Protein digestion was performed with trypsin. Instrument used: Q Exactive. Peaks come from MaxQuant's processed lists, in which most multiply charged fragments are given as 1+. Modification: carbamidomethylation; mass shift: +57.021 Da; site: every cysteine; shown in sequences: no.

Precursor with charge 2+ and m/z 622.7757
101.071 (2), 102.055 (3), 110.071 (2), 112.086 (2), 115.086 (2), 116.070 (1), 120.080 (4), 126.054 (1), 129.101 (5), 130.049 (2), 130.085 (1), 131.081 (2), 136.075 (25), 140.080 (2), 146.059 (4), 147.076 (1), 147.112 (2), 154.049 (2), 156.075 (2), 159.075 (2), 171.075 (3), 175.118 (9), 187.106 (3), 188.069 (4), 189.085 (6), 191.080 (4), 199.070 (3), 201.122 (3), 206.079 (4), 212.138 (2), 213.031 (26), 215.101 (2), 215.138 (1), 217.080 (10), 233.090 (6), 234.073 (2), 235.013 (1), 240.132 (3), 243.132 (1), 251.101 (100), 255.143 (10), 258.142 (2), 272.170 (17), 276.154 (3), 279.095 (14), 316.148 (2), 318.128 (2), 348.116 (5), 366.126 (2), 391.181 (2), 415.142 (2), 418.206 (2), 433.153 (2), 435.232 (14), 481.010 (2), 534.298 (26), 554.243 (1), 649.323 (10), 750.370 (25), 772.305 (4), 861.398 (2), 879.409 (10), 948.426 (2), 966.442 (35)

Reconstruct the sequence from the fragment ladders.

Precursor record: m/z 622.7757 | charge 2+ | neutral mass 1243.537 Da.

The y-ion series, read from the C-terminus, with a start of 19.018 (water plus a proton):
y1 175.118: +156.100 = R
y2 272.170: +97.052 = P
y3 435.232: +163.062 = Y
y4 534.298: +99.066 = V
y5 649.323: +115.025 = D
y6 750.370: +101.047 = T
y7 879.409: +129.039 = E
y8 966.442: +87.033 = S
Interval from the last y ion to the full peptide (MH+): 278.10 = a gap consistent with D + Y, or F + M

Start at 1.007 (a proton) and follow the b series from the N-terminus:
b2 279.095: +278.088 = a gap consistent with D + Y, or M + M(+15.99)
b3 366.126: +87.031 = S

From these steps alone: [278.088]SETDVYPR.

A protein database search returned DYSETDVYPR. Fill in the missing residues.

DY accounts for the 278.088 gap (calc. 278.090).
Total: 1243.536 Da calculated, 1243.537 Da from the precursor.

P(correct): 0.99
Peak annotations:
mz,ion
102.055,imm. E
112.086,imm. R-NH3
136.075,imm. Y
175.118,y1
187.106,int DV-CO
189.085,int SE-CO
199.070,int SE-H2O
215.101,int DV
217.080,int SE
251.101,a2
255.143,y2-NH3
272.170,y2
279.095,b2
316.148,int TDV
318.128,int SET
348.116,b3-H2O
366.126,b3
418.206,y3-NH3
433.153,int SETD
435.232,y3
534.298,y4
649.323,y5
750.370,y6
861.398,y7-H2O
879.409,y7
948.426,y8-H2O
966.442,y8